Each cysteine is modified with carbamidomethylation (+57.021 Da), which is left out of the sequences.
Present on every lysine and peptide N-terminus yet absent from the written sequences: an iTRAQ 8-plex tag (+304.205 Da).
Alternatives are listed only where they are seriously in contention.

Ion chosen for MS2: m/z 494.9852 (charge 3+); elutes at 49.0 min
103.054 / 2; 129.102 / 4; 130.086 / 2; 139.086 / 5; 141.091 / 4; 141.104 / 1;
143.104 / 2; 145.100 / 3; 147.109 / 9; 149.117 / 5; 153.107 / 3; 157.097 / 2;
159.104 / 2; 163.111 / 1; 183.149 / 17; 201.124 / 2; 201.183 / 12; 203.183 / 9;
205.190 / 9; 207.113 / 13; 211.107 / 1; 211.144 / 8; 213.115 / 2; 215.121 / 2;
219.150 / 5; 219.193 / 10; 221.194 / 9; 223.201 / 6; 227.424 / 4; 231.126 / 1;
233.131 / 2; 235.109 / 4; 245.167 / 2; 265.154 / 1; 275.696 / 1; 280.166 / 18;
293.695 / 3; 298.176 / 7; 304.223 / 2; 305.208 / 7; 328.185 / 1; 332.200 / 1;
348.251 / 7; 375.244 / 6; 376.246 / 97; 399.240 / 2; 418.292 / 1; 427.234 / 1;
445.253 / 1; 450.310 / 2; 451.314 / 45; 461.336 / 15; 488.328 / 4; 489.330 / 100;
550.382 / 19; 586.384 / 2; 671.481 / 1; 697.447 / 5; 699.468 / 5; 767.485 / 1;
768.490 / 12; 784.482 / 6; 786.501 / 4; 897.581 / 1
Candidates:
1. AIPLSFVK | secure
PTMs: only the fixed ones; Formula: C57[13C]14H119N15[15N]2O16; Theoretical neutral mass: 1481.9431 Da; Explained intensity: 70%; Backbone bonds with an ion: 7 of 7; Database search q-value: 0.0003; Order not shown by the fragments: none
Identified fragments:
183.149: internal-IP-CO
211.144: internal-IP
275.696: y2++
280.166: internal-PLS-H2O
298.176: internal-PLS
305.208: tag ion
348.251: a1
376.246: b1
451.314: y1
461.336: a2
489.330: b2
550.382: y2
586.384: b3
697.447: y3
699.468: b4
768.490: b5-H2O
784.482: y4
786.501: b5
897.581: y5

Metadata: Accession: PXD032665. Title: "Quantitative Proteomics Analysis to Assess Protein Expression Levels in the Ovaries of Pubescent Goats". This one is from Capra hircus. Recorded for this sample: strain: Anhui white goat; material: ovary; itraq mix: prepubertal and pubertal ovaries. For digestion, trypsin was used. Mass spectrometer used: Q Exactive HF.